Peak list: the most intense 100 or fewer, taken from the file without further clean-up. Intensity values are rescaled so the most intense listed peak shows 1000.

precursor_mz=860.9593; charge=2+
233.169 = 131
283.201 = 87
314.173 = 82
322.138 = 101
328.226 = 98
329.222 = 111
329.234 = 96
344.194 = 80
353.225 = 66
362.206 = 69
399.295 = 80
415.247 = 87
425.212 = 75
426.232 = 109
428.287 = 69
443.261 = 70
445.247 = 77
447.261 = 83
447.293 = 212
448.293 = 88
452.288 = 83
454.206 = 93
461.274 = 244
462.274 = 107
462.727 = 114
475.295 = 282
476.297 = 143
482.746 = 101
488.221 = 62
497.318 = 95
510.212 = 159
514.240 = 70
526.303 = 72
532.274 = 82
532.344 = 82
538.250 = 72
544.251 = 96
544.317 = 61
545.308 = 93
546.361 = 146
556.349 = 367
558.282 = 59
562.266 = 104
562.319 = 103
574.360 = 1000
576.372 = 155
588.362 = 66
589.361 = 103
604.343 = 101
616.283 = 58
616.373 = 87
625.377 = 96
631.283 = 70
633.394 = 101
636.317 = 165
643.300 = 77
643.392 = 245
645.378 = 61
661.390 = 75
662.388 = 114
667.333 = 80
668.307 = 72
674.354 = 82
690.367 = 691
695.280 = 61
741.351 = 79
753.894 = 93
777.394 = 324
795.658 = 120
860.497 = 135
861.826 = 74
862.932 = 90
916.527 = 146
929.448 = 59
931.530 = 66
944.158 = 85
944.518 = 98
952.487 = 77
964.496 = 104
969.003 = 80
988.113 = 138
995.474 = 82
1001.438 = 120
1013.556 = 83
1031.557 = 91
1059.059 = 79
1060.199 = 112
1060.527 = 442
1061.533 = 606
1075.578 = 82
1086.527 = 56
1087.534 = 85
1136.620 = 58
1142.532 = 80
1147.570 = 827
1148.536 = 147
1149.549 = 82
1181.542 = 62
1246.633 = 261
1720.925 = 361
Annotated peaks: 690.367 -> y6 | 777.394 -> y7 | 1060.527 -> y9 | 1147.570 -> y10 | 1246.633 -> y11 | 753.894 -> y13++ | 328.226 -> b3 | 475.295 -> b4 | 574.360 -> b5 | 661.390 -> b6 | 944.518 -> b8 | 1031.557 -> b9 | 556.349 -> b5-H2O | 643.392 -> b6-H2O | 1013.556 -> b9-H2O | 633.394 -> a6 | 916.527 -> a8 | 344.194 -> internal TLF-H2O | 362.206 -> internal TLF | 447.261 -> internal LFVS | 461.274 -> internal TLFV | 636.317 -> internal PWSPPA | 462.274 -> internal TLFV 13C | 476.297 -> b4 13C
What it could be:
1. LTLFVSPWSPPAFMK 99%
Modified residues: none; Chemical formula: C85H125N17O19S; Precursor mass error: -1.0 ppm; Intensity explained: 44%; Cleavages seen: 7 of 14; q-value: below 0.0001; Stretches of unproven order: L1-T2, P7-W8, P10-K15

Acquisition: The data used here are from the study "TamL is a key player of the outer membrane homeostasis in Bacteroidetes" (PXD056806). Source organism: Flavobacterium johnsoniae. The sample: medium: CYE medium. Cleaved with trypsin. The instrument was timsTOF Pro.